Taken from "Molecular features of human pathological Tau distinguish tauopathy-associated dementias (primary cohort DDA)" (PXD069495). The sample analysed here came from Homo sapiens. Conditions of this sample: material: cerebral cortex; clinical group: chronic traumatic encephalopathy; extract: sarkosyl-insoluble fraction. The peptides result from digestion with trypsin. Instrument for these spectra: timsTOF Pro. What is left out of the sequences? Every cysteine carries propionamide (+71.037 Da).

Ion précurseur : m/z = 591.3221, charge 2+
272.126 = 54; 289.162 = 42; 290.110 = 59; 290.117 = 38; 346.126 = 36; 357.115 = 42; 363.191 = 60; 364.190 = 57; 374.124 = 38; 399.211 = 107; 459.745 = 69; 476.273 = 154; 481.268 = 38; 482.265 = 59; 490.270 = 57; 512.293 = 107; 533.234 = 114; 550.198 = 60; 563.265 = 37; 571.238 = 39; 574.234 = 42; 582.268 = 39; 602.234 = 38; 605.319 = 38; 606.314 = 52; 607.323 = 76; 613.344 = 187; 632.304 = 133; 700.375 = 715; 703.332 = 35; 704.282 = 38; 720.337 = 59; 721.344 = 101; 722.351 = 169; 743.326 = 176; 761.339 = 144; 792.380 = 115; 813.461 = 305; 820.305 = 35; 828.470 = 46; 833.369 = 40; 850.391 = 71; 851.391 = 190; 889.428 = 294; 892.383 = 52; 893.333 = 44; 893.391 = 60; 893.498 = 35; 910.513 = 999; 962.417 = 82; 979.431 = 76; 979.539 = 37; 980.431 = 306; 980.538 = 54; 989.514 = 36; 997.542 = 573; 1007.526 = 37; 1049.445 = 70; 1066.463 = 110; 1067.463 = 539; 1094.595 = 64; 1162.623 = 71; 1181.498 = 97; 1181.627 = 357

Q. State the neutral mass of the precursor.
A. (m/z − 1.00728) × 2 = 1180.630 Da.

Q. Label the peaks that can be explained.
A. 272.126: b3; 399.211: y3; 482.265: b5; 490.270: y9-H2O++; 512.293: y4; 613.344: y5; 700.375: y6; 813.461: y7; 893.498: y8-NH3; 910.513: y8; 979.539: y9-H2O; 989.514: b10-H2O; 997.542: y9; 1007.526: b10; 1094.595: y10; 1181.627: parent

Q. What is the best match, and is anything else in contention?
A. SPSPISTLSHR, 99%

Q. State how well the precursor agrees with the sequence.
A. Theory gives m/z 591.3173; the error is then +8.1 ppm.

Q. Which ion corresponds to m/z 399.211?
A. The annotation at m/z 399.211 is y3, which stands for the last 3 residues (SHR), charge 1+.